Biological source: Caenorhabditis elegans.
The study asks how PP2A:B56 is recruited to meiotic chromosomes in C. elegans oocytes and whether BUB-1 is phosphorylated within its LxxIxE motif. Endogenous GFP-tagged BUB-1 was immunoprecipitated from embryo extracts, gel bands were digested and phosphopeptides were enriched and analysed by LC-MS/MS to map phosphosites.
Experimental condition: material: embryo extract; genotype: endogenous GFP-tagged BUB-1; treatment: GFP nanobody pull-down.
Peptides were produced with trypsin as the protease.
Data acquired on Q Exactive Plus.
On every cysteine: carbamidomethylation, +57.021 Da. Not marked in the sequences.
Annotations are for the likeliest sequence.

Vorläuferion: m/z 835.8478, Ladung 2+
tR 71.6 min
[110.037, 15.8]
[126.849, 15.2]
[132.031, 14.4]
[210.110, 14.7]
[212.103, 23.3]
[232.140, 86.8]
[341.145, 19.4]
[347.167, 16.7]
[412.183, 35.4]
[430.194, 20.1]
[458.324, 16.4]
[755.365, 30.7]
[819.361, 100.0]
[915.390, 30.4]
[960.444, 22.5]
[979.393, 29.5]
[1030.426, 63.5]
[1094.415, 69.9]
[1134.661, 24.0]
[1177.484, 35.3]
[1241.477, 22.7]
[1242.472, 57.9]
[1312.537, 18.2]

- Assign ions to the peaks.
  212.10	b3-H2O+
232.14	y2+
341.15	b4-H2O+
347.17	y3+
412.18	b5-H2O+
430.19	b5+
755.37	y7-CH4SO+
819.36	y7+
979.39	y8+
1030.43	y9-CH4SO+
1094.42	y9+
1177.48	y10-CH4SO+
1241.48	y10+
1312.54	y11+

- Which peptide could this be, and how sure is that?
  AGTEAFDCPEM[Oxidation]VDGR [95%]

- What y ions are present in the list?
  y2, y3, y7, y8, y9, y10 and y11.

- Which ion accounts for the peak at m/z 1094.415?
  It is y9+ at m/z 1094.415: the last 9 residues (DCPEMVDGR), charge 1+.

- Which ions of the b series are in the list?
  b5.